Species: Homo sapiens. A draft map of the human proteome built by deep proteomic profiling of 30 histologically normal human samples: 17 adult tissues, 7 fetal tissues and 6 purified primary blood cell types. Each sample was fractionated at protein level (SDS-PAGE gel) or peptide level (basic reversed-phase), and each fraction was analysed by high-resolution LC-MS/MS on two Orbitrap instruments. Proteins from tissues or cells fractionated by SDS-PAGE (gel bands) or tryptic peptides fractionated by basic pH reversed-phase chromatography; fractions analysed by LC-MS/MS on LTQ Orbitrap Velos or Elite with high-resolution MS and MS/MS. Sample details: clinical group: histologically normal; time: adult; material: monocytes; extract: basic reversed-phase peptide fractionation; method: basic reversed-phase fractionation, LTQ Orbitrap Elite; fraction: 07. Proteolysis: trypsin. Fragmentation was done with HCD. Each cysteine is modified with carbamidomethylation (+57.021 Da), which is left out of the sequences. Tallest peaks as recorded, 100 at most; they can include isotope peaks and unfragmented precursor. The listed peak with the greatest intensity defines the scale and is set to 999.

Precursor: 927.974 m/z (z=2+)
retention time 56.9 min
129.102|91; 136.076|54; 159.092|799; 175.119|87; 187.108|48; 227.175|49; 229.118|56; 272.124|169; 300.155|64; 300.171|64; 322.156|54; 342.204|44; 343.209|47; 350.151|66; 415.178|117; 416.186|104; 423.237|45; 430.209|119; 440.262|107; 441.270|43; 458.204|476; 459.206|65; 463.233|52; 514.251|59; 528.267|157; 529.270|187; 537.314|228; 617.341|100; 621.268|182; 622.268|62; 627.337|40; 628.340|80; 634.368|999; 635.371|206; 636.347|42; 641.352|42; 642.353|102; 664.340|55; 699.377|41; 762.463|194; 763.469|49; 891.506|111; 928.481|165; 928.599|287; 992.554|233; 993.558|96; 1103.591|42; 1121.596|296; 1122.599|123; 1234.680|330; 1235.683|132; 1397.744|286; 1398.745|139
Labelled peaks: 634.368 y6+ | 159.092 imm. W | 458.204 b3+ | 1234.680 y11+ | 1121.596 y10+ | 1397.744 y12+ | 992.554 y9+ | 537.314 y5+ | 635.371 y6+ 13C | 762.463 y7+ | 621.268 b4+ | 272.124 b2+ | 1398.745 y12+ 13C | 1235.683 y11+ 13C | 1122.599 y10+ 13C | 430.209 a3+ | 891.506 y8+ | 440.262 y4+ | 617.341 y6-NH3+ | 993.558 y9+ 13C | 175.119 y1+ | 350.151 internal-WY | 459.206 b3+ 13C | 300.171 internal-LW | 622.268 b4+ 13C | 322.156 internal-WY-CO | 136.076 imm. Y | 463.233 internal-LWY | 763.469 y7+ 13C | 343.209 y3+ | 423.237 y4-NH3+ | 1103.591 y10-H2O+ | 699.377 y12++
ID: (+43.01)-DLWYLETEKPPPPAR - 99%
Chemical formula: C86H127N21O25
Monoisotopic mass: 1853.9312 Da
Matched intensity: 77%
Order taken from the database: D1-L2, P13-A14